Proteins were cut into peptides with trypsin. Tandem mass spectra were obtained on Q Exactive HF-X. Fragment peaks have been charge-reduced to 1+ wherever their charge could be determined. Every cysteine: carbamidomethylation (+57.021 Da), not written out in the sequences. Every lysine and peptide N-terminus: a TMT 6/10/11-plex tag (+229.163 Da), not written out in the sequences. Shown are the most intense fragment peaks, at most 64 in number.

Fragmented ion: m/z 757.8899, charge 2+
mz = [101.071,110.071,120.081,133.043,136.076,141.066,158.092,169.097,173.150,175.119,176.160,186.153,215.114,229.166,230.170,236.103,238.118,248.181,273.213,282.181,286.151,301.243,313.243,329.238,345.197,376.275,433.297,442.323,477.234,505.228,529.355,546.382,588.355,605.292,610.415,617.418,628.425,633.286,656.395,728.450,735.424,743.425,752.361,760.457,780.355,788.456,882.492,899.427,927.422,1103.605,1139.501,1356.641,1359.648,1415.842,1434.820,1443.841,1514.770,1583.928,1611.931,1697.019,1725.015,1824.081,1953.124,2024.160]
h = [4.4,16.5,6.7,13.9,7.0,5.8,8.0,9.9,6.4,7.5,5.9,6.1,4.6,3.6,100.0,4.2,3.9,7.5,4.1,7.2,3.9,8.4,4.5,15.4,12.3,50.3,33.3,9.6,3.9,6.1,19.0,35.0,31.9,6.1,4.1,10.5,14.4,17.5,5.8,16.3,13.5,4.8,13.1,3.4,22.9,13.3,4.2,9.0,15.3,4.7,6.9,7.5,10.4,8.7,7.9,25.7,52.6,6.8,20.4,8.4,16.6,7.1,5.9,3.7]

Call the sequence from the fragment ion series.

Precursor m/z 757.8899 at 2+ works out to 1513.765 Da neutral mass.

y ladder from the C-terminus, baseline water + proton = 19.018:
y1 376.275: +357.257 = K(+229.16)
y3 588.355: +212.080 = maybe D + P; order not shown
y4 735.424: +147.069 = F
y5 882.492: +147.068 = F
MH+ - last y ion: 632.28 = a gap, not read here

b ions in order from the N-terminus, measured from a proton (1.007):
b1 345.197: +344.190 = D with the terminal +229.16
b2 505.228: +160.031 = C(+57.02)
b3 633.286: +128.058 = Q
b4 780.355: +147.069 = F
b5 927.422: +147.067 = F
b7 1139.501: +212.079 = maybe D + P; order not shown
(MH+ - H2O) less the final b ion: 357.26 = K(+229.16)

From these steps alone: DCQFF[212.079 Da]K.

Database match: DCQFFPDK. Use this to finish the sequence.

212.079 Da is PD, whose residues add up to 212.080.
The peptide's calculated mass is 1513.764 Da.

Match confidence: secure
Annotated peaks: 376.275 is y1 +K | 588.355 is y3 +PD | 735.424 is y4 +F | 882.492 is y5 +F | 345.197 is b1 +D | 505.228 is b2 +C | 633.286 is b3 +Q | 780.355 is b4 +F | 927.422 is b5 +F | 1139.501 is b7 +PD | 477.234 is a2 | 605.292 is a3 | 752.361 is a4 | 899.427 is a5 | 1514.770 is p | 101.071 is Q immonium | 120.081 is F immonium | 133.043 is C(cam) immonium | 230.170 is intact tag